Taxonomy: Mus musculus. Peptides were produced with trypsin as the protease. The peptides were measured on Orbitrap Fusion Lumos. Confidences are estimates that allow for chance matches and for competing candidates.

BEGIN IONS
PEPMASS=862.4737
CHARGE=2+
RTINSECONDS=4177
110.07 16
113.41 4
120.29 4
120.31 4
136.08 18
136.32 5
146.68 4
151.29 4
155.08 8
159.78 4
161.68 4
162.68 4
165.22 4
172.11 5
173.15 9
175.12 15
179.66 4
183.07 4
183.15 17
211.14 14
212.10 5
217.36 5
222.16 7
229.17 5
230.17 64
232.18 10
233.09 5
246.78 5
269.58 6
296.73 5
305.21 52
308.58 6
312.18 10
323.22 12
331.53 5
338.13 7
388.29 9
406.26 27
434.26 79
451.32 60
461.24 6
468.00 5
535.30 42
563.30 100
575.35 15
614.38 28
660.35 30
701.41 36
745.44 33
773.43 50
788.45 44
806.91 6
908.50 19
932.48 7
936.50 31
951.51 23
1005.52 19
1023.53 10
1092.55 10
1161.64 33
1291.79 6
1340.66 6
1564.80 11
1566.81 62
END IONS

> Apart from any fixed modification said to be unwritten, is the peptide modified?
Yes, namely a TMTpro tag on the N-terminus and a TMTpro tag on K9.

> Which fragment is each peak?
451.32: y1 +K(+304.21), 614.38: y2 +Y, 701.41: y3 +S, 788.45: y4 +S, 951.51: y5 +Y, 1161.64: y7 +PL, 434.26: b1 +(+304.21)-E, 563.30: b2 +E, 660.35: b3 +P, 773.43: b4 +L, 936.50: b5 +Y, 1023.53: b6 +S, 1005.52: b6-18, 1092.55: b7-18, 406.26: a1, 535.30: a2, 745.44: a4, 908.50: a5, 183.15: internal PL-28, 211.14: internal PL, 338.13: internal YSS, 461.24: internal PLYS, 136.08: immonium Y, 305.21: whole tag

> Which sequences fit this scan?
(+304.21)-EEPLYSSYK(+304.21), very high

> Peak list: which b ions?
b1, b2, b3, b4, b5 and b6.